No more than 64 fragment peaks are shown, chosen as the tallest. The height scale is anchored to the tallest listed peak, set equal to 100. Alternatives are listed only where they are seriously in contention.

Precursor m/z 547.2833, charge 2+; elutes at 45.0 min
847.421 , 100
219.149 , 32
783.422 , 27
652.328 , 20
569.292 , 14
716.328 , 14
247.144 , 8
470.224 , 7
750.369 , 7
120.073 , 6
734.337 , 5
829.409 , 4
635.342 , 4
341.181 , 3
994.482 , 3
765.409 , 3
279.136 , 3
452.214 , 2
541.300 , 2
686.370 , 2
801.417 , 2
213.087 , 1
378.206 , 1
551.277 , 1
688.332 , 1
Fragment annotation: {"y7": 847.42, "a2": 219.15, "y7-CH4SO": 783.42, "internal-PDKEV": 569.29, "internal-PDKEVM(+15.99)": 716.33, "b2": 247.14, "internal-PDKE": 470.22, "y6": 750.37, "y7-H2O": 829.41, "y5": 635.34, "internal-PDK": 341.18, "y8": 994.48, "y2": 279.14, "y6-CH4SO": 686.37, "internal-PD": 213.09, "y3": 378.21}
Candidate sequences:
- VFPDKEVM(+15.99)L (confidence 99%)
Chemical formula: C50H80N10O15S | Theoretical neutral mass: 1092.5525 Da | Intensity explained: 85% | Bond coverage: 6 of 8 | Source protein: Delta(3,5)-Delta(2,4)-dienoyl-CoA isomerase, mitochondrial (ECH1, Q13011) | Species: Homo sapiens | Neutral mass: 1092.552 Da | Residues whose order the peaks leave open: K5-E6, M8-L9

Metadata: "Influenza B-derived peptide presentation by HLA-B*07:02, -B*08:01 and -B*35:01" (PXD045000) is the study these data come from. The sample was sourced from Homo sapiens. No protease was used to prepare these peptides. Source instrument: Q Exactive.